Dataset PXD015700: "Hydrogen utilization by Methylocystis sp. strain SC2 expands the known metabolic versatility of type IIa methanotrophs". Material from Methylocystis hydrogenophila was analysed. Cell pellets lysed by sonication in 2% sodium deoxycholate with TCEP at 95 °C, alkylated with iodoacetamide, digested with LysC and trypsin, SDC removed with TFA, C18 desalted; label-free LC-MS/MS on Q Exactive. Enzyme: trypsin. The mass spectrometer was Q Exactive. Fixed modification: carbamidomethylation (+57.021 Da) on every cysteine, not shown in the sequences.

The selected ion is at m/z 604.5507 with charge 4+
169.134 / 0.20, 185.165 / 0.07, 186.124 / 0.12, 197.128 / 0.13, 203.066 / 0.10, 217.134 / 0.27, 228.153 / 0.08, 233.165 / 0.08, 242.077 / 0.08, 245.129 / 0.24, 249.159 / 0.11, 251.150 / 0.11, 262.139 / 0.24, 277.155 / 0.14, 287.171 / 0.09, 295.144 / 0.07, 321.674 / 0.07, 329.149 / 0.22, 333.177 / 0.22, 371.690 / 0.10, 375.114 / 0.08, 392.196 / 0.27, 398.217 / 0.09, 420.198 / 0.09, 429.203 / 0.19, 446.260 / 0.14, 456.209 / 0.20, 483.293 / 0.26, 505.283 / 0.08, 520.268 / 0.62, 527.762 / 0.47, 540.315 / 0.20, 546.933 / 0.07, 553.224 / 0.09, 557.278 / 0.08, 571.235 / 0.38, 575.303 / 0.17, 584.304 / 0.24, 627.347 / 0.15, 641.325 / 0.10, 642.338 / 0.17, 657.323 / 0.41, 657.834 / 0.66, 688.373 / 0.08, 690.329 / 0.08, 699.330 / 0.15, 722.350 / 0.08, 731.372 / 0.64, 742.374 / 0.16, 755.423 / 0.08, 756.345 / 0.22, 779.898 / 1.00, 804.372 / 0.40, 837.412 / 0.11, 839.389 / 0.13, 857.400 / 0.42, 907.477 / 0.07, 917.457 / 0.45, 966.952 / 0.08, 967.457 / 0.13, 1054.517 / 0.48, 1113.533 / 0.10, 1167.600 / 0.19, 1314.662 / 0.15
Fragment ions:
- int(PV-CO), 169.134
- int(GK), 186.124
- int(PV), 197.128
- int(SD), 203.066
- int(PF-CO), 217.134
- int(PF), 245.129
- int(LH), 251.150
- y2, 262.139
- b3, 287.171
- int(FF), 295.144
- y3, 333.177
- b8²⁺, 371.690
- int(GSDD), 375.114
- int(PFF), 392.196
- int(FLH), 398.217
- b9-H2O²⁺, 420.198
- b9²⁺, 429.203
- y4, 446.260
- int(PVGSD), 456.209
- b5, 483.293
- int(PFFL), 505.283
- y13³⁺, 520.268
- y9²⁺, 527.762
- b6, 540.315
- int(PVGSDD), 571.235
- y5, 575.303
- y10²⁺, 584.304
- b7, 627.347
- int(PFFLH), 642.338
- y11²⁺, 657.834
- y6, 690.329
- y12²⁺, 731.372
- b8, 742.374
- int(PFFLHL), 755.423
- y13²⁺, 779.898
- y7, 804.372
- y14²⁺, 837.412
- b9-H2O, 839.389
- b9, 857.400
- y8, 917.457
- y17²⁺, 966.952
- y17²⁺+i, 967.457
- y9, 1054.517
- y10, 1167.600
- y11, 1314.662
First choice: TGKPVGSDDPFFLHLNDELADK
Confidence: near certain, 99%
PTMs: none; Formula: C108H163N27O36; Calculated mass: 2414.1754 Da; Precursor error: -0.7 ppm; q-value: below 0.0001; Protein match: NADH-quinone oxidoreductase subunit B (nuoB, A0ABX6EH06)